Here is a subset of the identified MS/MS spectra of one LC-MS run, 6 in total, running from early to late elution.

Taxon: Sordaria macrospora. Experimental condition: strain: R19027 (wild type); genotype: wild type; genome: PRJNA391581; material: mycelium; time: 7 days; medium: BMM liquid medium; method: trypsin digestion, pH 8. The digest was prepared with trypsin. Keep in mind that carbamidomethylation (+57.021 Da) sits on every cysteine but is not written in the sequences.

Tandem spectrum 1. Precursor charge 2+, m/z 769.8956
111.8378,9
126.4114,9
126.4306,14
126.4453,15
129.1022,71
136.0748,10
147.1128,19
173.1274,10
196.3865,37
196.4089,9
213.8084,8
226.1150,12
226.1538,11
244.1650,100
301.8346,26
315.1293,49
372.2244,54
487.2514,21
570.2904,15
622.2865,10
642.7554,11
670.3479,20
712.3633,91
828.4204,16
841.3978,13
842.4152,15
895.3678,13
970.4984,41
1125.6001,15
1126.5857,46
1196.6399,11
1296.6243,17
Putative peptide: AENVGVKEPQN[Deamidated]GAPK, probability 99%
Chemical formula: C65H107N19O24
Mass error: +2.0 ppm
Bond coverage: 9 of 14
Species: Sordaria macrospora
Residues the ladder does not order: A1-N3, G5-V6, P9-Q10, G12-A13
Fragment annotation: 129.1022 y1-H2O+; 147.1128 y1+; 226.1538 y2-H2O+; 244.1650 y2+; 315.1293 b3+; 372.2244 y4+; 487.2514 y5+; 570.2904 b6+; 712.3633 y7+; 841.3978 y8+; 1125.6001 y11+

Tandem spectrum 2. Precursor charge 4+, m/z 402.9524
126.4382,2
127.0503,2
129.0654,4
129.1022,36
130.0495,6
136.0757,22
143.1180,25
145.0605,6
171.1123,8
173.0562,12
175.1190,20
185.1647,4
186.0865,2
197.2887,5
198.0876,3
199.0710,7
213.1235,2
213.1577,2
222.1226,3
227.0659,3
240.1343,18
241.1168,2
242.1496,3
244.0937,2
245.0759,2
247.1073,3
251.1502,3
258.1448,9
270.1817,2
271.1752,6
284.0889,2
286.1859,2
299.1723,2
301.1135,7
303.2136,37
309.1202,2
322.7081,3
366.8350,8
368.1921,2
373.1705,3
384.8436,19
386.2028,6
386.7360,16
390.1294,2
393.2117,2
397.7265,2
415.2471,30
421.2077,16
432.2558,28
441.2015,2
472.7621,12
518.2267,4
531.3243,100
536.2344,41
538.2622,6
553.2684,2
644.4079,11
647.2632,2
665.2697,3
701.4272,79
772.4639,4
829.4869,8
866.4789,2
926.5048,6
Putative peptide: KEYDEN[Deamidated]GAGIVEKR, probability 90%
Chemical formula: C68H109N19O26
Mass error: +0.9 ppm
Bond coverage: 12 of 13
Species: Sordaria macrospora
Residues the ladder does not order: K1-E2
Fragment annotation: 129.0654 int. GA; 136.0757 imm Y; 143.1180 int. GI-CO; 145.0605 int. N[Deamidated]G-CO; 171.1123 int. GI; 173.0562 int. N[Deamidated]G; 175.1190 y1+; 185.1647 int. IV-CO; 186.0865 int. GAG; 213.1577 int. IV; 227.0659 int. DE-H2O; 240.1343 b2-H2O+; 241.1168 b2-NH3+; 242.1496 int. AGI; 244.0937 int. N[Deamidated]GA; 245.0759 int. DE; 258.1448 b2+; 270.1817 int. GIV; 286.1859 y2-NH3+; 299.1723 int. GAGI; 301.1135 int. N[Deamidated]GAG; 303.2136 y2+; 322.7081 y5++; 386.7360 y7++; 393.2117 a3+; 415.2471 y8++; 421.2077 b3+; 432.2558 y3+; 472.7621 y9++; 518.2267 b4-H2O+; 531.3243 y4+; 536.2344 b4+; 644.4079 y5+; 647.2632 b5-H2O+; 701.4272 y6+; 772.4639 y7+; 829.4869 y8+; 926.5048 y9-H2O+

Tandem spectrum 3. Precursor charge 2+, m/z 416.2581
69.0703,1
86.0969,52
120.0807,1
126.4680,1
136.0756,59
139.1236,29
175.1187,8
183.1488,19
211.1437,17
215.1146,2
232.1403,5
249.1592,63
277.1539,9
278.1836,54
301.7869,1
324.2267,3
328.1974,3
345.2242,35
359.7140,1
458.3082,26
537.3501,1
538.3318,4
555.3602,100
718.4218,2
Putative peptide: IYPLIGR, probability 99%
Chemical formula: C40H66N10O9
Mass error: +0.3 ppm
Bond coverage: 6 of 6
Species: Sordaria macrospora
Residues the ladder does not order: none
Fragment annotation: 86.0969 imm L/I; 136.0756 imm Y; 175.1187 y1+; 183.1488 int. PL-CO; 211.1437 int. PL; 215.1146 y2-NH3+; 232.1403 y2+; 249.1592 a2+; 277.1539 b2+; 278.1836 y5++; 324.2267 int. PLI; 328.1974 y3-NH3+; 345.2242 y3+; 359.7140 y6++; 458.3082 y4+; 538.3318 y5-NH3+; 555.3602 y5+; 718.4218 y6+

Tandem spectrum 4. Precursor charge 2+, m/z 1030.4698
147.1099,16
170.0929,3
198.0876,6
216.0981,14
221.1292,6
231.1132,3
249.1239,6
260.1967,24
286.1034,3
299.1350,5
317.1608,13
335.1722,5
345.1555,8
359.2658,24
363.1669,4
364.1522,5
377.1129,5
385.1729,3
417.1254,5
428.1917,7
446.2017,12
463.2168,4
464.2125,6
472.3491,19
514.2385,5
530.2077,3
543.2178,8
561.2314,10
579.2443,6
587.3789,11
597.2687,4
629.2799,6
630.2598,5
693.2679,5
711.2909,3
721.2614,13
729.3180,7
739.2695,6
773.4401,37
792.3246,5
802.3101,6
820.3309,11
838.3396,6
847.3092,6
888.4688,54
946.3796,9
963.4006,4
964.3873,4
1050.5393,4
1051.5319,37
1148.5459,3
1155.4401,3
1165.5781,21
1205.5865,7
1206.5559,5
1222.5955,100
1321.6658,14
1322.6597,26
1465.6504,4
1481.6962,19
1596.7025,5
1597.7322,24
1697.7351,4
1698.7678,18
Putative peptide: GGTFTDCVGNYN[Deamidated]GEDIVIK, probability 99%
Chemical formula: C88H134N22O33S
Mass error: +2.2 ppm
Bond coverage: 14 of 18
Species: Sordaria macrospora
Residues the ladder does not order: G1-T3, G13-E14, I18-K19
Fragment annotation: 198.0876 b3-H2O+; 216.0981 b3+; 221.1292 int. TF-CO; 231.1132 int. TF-H2O; 249.1239 int. TF; 260.1967 y2+; 335.1722 a4+; 345.1555 b4-H2O+; 359.2658 y3+; 363.1669 b4+; 364.1522 int. FTD; 377.1129 int. TDC; 417.1254 int. N[Deamidated]GED; 446.2017 b5-H2O+; 464.2125 b5+; 472.3491 y4+; 561.2314 b6-H2O+; 579.2443 b6+; 587.3789 y5+; 721.2614 b7-H2O+; 739.2695 b7+; 773.4401 y7+; 820.3309 b8-H2O+; 838.3396 b8+; 888.4688 y8+; 1051.5319 y9+; 1148.5459 y10-NH3+; 1155.4401 b11-NH3+; 1165.5781 y10+; 1222.5955 y11+; 1321.6658 y12+; 1481.6962 y13+

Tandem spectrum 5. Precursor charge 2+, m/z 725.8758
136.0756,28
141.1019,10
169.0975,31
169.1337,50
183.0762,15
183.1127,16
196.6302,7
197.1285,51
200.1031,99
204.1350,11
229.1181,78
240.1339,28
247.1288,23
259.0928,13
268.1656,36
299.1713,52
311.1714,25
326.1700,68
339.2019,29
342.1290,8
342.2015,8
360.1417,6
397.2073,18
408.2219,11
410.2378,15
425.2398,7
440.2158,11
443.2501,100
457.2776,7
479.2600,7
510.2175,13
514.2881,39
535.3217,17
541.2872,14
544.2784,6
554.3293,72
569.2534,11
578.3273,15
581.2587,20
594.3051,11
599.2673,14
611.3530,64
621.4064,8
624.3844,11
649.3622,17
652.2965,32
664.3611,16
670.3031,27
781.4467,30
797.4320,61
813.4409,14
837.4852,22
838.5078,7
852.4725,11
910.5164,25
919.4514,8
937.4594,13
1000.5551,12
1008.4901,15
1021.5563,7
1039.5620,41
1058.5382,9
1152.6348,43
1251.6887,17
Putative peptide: EETPAAAPAVAPVEV, probability 99%
Chemical formula: C64H103N15O23
Mass error: +1.3 ppm
Bond coverage: 7 of 14
Species: Sordaria macrospora
Cleavage: one end was not made by the enzyme
Residues the ladder does not order: P4-A6, P8-V10, P12-V13, E14-V15
Fragment annotation: 229.1181 y2-H2O+; 240.1339 int. PAA; 247.1288 y2+; 259.0928 b2+; 268.1656 int. PAV; 311.1714 int. PAAA; 326.1700 int. PVE; 339.2019 int. APAV; 342.1290 b3-H2O+; 360.1417 b3+; 397.2073 int. APVE; 408.2219 int. PAAAP; 425.2398 y4-H2O+; 443.2501 y4+; 479.2600 int. PAAAPA; 510.2175 b5-H2O+; 514.2881 y5+; 535.3217 int. PAVAPV; 581.2587 b6-H2O+; 599.2673 b6+; 652.2965 b7-H2O+; 670.3031 b7+; 781.4467 y8+; 852.4725 y9+; 919.4514 b10-H2O+; 937.4594 b10+; 1008.4901 b11+

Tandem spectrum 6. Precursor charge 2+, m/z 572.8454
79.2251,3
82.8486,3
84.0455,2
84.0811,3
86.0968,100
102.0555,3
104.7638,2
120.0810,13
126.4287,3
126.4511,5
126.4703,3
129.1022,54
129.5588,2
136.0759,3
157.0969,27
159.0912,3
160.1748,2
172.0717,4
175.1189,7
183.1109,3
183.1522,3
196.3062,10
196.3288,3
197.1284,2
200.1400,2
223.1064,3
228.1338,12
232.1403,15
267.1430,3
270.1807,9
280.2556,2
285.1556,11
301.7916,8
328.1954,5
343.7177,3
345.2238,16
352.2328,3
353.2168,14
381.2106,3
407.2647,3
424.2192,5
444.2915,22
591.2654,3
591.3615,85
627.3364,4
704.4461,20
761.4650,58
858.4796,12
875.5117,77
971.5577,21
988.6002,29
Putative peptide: GVLNGLFVLGR, probability 99%
Chemical formula: C53H89N15O13
Mass error: -0.2 ppm
Bond coverage: 9 of 10
Species: Sordaria macrospora
Cleavage: one end was not made by the enzyme
Residues the ladder does not order: G1-V2
Fragment annotation: 86.0968 imm L/I; 120.0810 imm F; 129.1022 a2+; 157.0969 b2+; 172.0717 int. NG; 175.1189 y1+; 200.1400 int. LN-CO; 228.1338 int. LN; 232.1403 y2+; 270.1807 b3+; 285.1556 int. LNG; 328.1954 y3-NH3+; 345.2238 y3+; 424.2192 b5-NH3+; 444.2915 y4+; 591.3615 y5+; 704.4461 y6+; 761.4650 y7+; 858.4796 y8-NH3+; 875.5117 y8+; 971.5577 y9-NH3+; 988.6002 y9+